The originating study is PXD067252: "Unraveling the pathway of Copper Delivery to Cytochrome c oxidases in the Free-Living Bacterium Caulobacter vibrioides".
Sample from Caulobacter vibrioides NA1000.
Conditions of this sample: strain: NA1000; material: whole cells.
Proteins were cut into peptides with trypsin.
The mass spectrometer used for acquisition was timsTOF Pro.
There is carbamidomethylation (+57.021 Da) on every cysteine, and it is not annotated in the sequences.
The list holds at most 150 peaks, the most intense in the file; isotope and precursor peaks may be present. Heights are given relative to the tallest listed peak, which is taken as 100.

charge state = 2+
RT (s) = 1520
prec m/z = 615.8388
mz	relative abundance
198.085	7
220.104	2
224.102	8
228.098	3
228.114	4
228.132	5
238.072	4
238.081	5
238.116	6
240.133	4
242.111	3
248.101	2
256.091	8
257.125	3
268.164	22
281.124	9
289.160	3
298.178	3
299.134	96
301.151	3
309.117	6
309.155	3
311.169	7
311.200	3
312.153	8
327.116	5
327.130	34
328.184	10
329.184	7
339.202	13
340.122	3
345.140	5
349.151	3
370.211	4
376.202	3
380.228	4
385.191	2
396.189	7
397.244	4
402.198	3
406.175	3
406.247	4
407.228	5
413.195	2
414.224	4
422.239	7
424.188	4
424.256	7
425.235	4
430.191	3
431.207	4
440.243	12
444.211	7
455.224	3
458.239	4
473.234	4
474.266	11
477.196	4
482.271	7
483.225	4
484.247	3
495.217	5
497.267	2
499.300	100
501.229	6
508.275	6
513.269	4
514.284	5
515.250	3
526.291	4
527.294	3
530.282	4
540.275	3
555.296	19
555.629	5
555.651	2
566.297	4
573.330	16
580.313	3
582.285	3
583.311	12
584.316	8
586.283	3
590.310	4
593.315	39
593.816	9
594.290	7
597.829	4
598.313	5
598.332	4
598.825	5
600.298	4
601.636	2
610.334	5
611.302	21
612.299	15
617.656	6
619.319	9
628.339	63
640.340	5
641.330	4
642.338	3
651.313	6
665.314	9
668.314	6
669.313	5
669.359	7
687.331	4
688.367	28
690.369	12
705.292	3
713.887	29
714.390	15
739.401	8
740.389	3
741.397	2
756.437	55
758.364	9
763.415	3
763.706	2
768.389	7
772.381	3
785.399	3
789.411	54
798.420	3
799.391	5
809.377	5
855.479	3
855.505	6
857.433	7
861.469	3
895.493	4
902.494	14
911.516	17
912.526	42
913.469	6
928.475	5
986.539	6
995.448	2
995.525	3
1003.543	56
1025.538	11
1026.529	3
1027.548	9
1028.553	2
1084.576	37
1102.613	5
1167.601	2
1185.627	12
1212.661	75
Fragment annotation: 228.132 (b2+), 311.169 (b3-H2O+), 312.153 (b3-NH3+), 424.256 (b4-H2O+), 425.235 (b4-NH3+), 444.211 (int TDVQ), 474.266 (y4+), 526.291 (b5-NH3+), 527.294 (b5-NH3+ isotope), 573.330 (y5+), 640.340 (b6-H2O+), 688.367 (y6+), 739.401 (b7-H2O+), 740.389 (b7-NH3+), 741.397 (b7-NH3+ isotope), 772.381 (y7-NH3+), 789.411 (y7+), 902.494 (y8+), 995.525 (b9-H2O+), 1003.543 (y9+), 1084.576 (b10+), 1102.613 (y10+)
Possible identities: {"QVTLTDVQQAK": 0.99}
Share of listed intensity explained: 19%
Bond coverage: 8 of 10
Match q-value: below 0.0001
Measured neutral mass: 1229.663 Da
Residues whose order the peaks leave open: Q8-A10